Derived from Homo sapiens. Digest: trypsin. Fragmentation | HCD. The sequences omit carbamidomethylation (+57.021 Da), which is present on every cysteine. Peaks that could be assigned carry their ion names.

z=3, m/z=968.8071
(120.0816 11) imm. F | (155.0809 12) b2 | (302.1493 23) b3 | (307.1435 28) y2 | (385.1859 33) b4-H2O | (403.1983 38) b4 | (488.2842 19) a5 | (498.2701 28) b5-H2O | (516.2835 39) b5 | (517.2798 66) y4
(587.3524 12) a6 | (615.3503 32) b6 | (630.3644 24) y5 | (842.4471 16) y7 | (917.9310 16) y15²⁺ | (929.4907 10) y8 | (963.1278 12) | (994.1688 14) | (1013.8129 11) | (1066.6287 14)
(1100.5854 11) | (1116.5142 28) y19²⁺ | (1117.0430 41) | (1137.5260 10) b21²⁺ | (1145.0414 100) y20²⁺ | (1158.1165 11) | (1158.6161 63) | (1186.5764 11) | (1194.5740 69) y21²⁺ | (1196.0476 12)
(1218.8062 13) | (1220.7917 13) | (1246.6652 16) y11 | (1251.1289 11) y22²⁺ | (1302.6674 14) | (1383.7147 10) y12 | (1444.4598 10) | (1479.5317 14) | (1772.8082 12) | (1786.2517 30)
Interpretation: PGFTIVGPNSVQCYHFGLSPDLPICK isolated at M+1
ID confidence: 0.85
Molecular formula: C132H199N33O37S2
Monoisotopic mass: 2902.4146 Da
Bond coverage: 14 of 25
Protein match: Complement factor H (CFH, P08603)
Residues: 599-624
Taxon: Homo sapiens
Measured neutral mass: 2903.399 Da (M+1 peak)
Order not fixed by the main ion series: P1-G2, P8-V11, Q12-Y14, F16-L18, P20-D21, P23-I24, C25-K26